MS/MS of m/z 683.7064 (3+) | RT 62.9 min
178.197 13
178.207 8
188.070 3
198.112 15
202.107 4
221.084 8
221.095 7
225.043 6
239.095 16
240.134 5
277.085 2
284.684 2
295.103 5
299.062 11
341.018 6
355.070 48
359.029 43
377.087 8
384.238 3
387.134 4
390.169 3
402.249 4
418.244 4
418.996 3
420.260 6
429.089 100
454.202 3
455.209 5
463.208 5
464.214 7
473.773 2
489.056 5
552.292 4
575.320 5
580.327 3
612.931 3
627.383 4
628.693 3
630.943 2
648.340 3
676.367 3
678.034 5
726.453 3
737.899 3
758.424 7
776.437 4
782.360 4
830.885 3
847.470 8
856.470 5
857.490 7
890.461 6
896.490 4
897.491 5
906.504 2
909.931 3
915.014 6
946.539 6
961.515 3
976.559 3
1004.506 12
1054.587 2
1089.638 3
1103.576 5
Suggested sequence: KEFGITVDNVVAKAKEVMA
Assignment confidence: 99%
Modified residues: none
Chemical formula: C91H153N23O28S
Calculated monoisotopic mass: 2048.0976 Da
Matched intensity: 21%
Bonds covered: 10 of 18
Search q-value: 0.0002
Neutral mass: 2048.097 Da
What each peak is: 221.095 y2, 648.340 y6, 776.437 y7, 847.470 y8, 946.539 y9, 473.773 y9++, 580.327 y11++, 737.899 y14++, 896.490 y17++, 575.320 b5, 676.367 b6, 890.461 b8, 1004.506 b9, 1103.576 b10, 552.292 b10++, 915.014 b17++, 758.424 y7-H2O, 240.134 b2-H2O, 856.470 b16-H2O++, 906.504 b17-NH3++, 678.034 parent-NH3+++

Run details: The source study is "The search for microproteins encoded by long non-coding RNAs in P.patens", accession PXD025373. The specimen is from Physcomitrium patens. Endogenous peptide extraction as described previously; LC-MS/MS on a Q Exactive HF. Conditions of this sample: material: gametophore; extract: endogenous peptides. Which protease was used? None; the peptides were measured undigested. MS2 spectra: HCD, acquired on Q Exactive HF.